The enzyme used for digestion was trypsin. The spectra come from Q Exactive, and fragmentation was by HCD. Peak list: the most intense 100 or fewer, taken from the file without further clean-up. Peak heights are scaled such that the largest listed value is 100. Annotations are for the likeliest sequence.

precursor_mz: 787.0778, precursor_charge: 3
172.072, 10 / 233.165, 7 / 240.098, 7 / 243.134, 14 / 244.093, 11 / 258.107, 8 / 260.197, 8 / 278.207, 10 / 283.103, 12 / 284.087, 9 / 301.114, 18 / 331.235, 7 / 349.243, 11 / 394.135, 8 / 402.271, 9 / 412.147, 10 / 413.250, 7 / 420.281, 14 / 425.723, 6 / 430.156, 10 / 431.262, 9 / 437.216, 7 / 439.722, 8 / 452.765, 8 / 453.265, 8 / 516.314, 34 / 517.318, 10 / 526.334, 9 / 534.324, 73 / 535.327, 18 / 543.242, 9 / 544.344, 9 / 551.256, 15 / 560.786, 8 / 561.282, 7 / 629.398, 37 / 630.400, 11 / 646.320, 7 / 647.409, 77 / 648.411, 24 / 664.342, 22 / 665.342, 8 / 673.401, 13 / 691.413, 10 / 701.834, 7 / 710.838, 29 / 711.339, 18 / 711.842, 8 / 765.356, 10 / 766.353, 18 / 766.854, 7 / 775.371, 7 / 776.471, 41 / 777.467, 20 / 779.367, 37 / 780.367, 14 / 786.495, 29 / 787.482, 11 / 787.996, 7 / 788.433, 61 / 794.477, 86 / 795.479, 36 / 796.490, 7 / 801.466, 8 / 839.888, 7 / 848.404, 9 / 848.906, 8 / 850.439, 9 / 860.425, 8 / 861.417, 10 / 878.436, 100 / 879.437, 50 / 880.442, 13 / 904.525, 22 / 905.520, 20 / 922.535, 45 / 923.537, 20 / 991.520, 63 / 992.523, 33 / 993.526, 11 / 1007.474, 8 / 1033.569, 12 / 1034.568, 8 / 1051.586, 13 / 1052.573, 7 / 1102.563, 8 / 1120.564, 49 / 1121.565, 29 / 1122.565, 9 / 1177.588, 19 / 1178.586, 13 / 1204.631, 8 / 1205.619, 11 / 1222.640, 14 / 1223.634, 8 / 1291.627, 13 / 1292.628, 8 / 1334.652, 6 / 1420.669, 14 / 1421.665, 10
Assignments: 1120.564 is b9, 1121.565 is b9 iso1, 1222.640 is y10-NH3, 848.404 is b14 2+, 1122.565 is b9 iso2, 848.906 is b14 2+ iso1, 1223.634 is y10-NH3 iso1, 560.786 is b9 2+, 1102.563 is b9-H2O, 775.371 is b13-NH3 2+, 839.888 is b14-NH3 2+, 437.216 is y3, 561.282 is b9 2+ iso1
Candidate: WISIM(ox)TERSVPHLQ(deam)KVFDR (doubtful)